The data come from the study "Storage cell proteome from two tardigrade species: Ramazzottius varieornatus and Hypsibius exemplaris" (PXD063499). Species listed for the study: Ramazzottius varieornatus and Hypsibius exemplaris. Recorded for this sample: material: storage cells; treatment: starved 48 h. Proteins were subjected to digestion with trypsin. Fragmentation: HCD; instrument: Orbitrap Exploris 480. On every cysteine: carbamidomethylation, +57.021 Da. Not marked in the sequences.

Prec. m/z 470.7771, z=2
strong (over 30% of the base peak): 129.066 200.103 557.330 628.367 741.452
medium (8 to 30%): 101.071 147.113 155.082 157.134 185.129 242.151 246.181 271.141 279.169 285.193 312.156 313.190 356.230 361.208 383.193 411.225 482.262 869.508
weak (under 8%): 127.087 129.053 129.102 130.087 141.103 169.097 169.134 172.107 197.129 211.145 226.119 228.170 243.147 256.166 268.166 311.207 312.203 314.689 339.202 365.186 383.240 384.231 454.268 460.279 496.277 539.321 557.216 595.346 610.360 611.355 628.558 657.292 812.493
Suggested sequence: AGALAPVDVK 99%
Mods: none
Calculated mass: 939.5389 Da
Mass error: +0.8 ppm
Matched intensity: 84%
From protein: Large ribosomal subunit protein uL10 (BV898_00830, A0A1W0XCG1)
Order taken from the database: none
Assigned peaks: a2 at 101.07 | b2 at 129.07 | y1-18 at 129.10 | y1-17 at 130.09 | int AP-28 at 141.10 | y1 at 147.11 | int AL-28 at 157.13 | int AP at 169.10 | int PV-28 at 169.13 | a3 at 172.11 | int AL at 185.13 | int PV at 197.13 | b3 at 200.10 | y2-18 at 228.17 | int GAL at 242.15 | y2 at 246.18 | int ALA at 256.17 | int APV at 268.17 | y5^2+ at 279.17 | a4 at 285.19 | int PVD at 312.16 | b4 at 313.19 | y6^2+ at 314.69 | y3 at 361.21 | int APVD at 383.19 | int PVDV at 411.23 | y4 at 460.28 | y5-18 at 539.32 | y5 at 557.33 | y6-18 at 610.36 | y6 at 628.37 | y7 at 741.45 | y8 at 812.49 | y9 at 869.51